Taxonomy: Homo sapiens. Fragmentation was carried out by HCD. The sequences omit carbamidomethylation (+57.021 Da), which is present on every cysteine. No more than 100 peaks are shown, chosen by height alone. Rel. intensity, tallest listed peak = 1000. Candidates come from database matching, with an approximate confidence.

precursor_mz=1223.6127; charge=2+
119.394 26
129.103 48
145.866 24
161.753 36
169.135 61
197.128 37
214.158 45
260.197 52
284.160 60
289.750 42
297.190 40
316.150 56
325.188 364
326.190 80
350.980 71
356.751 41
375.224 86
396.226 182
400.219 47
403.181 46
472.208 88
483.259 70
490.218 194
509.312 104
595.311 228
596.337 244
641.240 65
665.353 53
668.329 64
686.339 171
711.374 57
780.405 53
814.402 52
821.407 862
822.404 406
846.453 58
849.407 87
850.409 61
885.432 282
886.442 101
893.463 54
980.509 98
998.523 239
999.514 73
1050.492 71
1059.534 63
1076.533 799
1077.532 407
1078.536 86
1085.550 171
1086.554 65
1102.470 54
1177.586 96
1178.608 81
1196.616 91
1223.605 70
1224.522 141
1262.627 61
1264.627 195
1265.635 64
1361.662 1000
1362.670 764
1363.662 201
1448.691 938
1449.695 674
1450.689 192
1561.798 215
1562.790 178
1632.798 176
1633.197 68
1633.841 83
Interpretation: SSLDSPVQAISPSTPSAPEGYDLK
Reliability: 0.99
Elemental formula: C106H168N26O40; Calculated monoisotopic mass: 2445.1911 Da; Error: +8.1 ppm; Intensity explained: 84%; Bonds covered: 14 of 23; Protein's organism: Homo sapiens; Measured neutral mass: 2445.211 Da
Peak identities:
* 1361.662 = y13
* 1448.691 = y14
* 821.407 = y7
* 1076.533 = y10
* 1362.670 = y13 13C
* 1449.695 = y14 13C
* 1077.532 = y10 13C
* 822.404 = y7 13C
* 325.188 = PVQ internal
* 885.432 = b9
* 998.523 = b10
* 595.311 = y5
* 1561.798 = y15
* 1363.662 = y13 13C2
* 1264.627 = y12
* 490.218 = b5
* 1450.689 = y14 13C2
* 396.226 = PVQA internal
* 1562.790 = y15 13C
* 1632.798 = y16
* 686.339 = b7
* 1085.550 = b11
* 509.312 = PVQAI internal
* 886.442 = b9 13C
* 980.509 = b10-18
* 1177.586 = y11
* 472.208 = b5-18
* 1078.536 = y10 13C2
* 375.224 = y3
* 326.190 = PVQ internal 13C
* 1223.605 = p^2
* 1086.554 = b11 13C
* 1265.635 = y12 13C
* 668.329 = b7-18
* 169.135 = PV-28 internal
* 284.160 = SPV internal
* 316.150 = SLD internal
* 260.197 = y2
* 814.402 = b8
* 129.103 = y1-18
* 400.219 = QAIS internal
* 403.181 = b4
* 197.128 = PV internal